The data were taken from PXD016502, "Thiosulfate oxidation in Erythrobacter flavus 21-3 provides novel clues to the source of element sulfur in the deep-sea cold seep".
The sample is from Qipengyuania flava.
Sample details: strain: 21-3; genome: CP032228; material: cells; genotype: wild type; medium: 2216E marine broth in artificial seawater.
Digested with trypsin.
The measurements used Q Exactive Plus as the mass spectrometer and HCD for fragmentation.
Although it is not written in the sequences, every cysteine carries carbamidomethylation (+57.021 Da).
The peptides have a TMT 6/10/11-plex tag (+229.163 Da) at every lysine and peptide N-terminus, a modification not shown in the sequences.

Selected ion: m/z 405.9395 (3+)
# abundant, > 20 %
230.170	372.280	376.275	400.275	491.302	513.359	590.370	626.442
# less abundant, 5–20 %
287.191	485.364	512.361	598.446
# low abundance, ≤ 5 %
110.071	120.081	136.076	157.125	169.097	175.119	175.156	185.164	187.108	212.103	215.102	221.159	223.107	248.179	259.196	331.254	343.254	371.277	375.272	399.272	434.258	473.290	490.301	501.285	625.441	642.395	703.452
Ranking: {"GLILVDK": "99%"}
Modifications: only the fixed ones | Intensity explained: 91% | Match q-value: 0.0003 | Taxon: Qipengyuania flava
Peaks accounted for: 187.108 (int. VD-CO), 215.102 (int. VD), 230.170 (intact tag), 259.196 (a1), 287.191 (b1), 372.280 (a2), 376.275 (y1), 400.275 (b2), 473.290 (y2-H2O), 485.364 (a3), 491.302 (y2), 513.359 (b3), 590.370 (y3), 598.446 (a4), 626.442 (b4), 703.452 (y4)